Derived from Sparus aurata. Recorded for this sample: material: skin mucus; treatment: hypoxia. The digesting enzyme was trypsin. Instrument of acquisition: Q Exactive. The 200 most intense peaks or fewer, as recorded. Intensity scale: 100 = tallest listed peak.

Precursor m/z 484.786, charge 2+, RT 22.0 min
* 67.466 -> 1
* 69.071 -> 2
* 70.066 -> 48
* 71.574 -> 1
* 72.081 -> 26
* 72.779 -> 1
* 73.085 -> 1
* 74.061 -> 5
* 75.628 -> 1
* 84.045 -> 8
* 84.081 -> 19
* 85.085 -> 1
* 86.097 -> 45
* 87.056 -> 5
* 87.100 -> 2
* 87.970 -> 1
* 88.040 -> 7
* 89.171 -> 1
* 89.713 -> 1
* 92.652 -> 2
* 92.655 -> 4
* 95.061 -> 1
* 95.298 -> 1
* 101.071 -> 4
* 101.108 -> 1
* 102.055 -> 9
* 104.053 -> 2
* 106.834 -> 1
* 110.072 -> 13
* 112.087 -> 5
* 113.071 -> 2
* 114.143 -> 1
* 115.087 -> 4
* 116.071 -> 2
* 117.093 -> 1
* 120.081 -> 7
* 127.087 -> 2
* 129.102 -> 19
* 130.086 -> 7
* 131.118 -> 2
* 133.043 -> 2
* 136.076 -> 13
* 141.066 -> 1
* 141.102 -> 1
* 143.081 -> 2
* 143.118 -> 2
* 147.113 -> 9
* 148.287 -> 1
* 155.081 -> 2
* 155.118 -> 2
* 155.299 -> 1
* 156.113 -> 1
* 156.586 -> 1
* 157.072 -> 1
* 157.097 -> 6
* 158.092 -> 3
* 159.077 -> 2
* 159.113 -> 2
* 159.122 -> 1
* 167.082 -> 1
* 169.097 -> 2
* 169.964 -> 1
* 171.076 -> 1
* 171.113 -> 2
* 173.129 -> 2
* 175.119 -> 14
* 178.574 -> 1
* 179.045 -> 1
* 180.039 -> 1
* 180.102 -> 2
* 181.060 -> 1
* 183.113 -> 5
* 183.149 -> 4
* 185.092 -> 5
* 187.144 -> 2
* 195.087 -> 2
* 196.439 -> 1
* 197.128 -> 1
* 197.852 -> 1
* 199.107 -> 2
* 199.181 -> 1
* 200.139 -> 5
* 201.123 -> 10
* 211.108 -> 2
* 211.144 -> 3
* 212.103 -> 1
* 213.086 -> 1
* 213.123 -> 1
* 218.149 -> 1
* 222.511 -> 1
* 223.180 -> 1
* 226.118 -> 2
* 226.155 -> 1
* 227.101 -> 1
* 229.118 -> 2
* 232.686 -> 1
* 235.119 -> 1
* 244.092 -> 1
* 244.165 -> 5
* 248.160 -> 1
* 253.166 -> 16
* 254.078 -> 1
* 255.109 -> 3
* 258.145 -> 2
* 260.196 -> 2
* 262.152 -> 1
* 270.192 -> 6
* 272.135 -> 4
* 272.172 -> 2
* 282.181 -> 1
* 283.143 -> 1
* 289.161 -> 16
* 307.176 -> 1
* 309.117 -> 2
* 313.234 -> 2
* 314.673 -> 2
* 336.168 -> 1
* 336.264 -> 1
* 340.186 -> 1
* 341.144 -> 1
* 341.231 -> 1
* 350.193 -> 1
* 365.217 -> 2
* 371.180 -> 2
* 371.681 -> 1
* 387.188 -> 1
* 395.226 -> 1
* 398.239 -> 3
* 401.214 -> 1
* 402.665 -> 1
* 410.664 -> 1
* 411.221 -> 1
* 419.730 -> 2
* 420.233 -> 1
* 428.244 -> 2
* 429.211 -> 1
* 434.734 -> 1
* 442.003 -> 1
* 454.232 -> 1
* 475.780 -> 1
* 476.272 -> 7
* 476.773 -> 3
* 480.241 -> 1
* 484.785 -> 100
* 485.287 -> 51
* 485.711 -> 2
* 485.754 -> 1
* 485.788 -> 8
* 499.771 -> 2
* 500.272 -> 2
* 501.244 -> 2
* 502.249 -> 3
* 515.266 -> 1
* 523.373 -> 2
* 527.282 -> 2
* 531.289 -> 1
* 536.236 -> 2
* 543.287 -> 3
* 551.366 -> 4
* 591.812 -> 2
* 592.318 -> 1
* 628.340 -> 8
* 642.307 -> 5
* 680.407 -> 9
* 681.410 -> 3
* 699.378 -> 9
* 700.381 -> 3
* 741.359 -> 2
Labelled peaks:
  70.07 P immonium
  84.05 E-H2O immonium
  86.10 L/I immonium
  87.06 N immonium
  87.10 L/I immonium 13C
  102.06 E immonium
  112.09 R-NH3 immonium
  158.09 y1-NH3
  175.12 y1
  253.17 b2-NH3
  270.19 b2
  272.14 y2-NH3
  282.18 int APL
  289.16 y2
  313.23 a3
  314.67 y5^2+
  340.19 int PLE
  341.23 b3
  350.19 y6^2+
  411.22 int APLE
  419.73 y7-NH3^2+
  420.23 y7-NH3^2+ 13C
  428.24 y7^2+
  454.23 int PLEN
  475.78 parent-H2O^2+
  476.27 parent-NH3^2+
  476.77 parent-NH3^2+ 13C
  484.79 parent^2+
  485.29 parent^2+ 13C
  485.79 parent^2+ 13C2
  523.37 a5
  531.29 y4
  551.37 b5
  628.34 y5
  680.41 b6
  681.41 b6 13C
  699.38 y6
  700.38 y6 13C
Sequence: LRAPLENR (confidence 0.99)
Modified residues: none
Elemental formula: C41H73N15O12
Calculated mass: 967.5563 Da
Matched intensity: 54%
Bond coverage: 7 of 7
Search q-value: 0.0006
Protein match: Envoplakin-like (LOC115575925, A0A671U1W8)
Protein positions: 223-230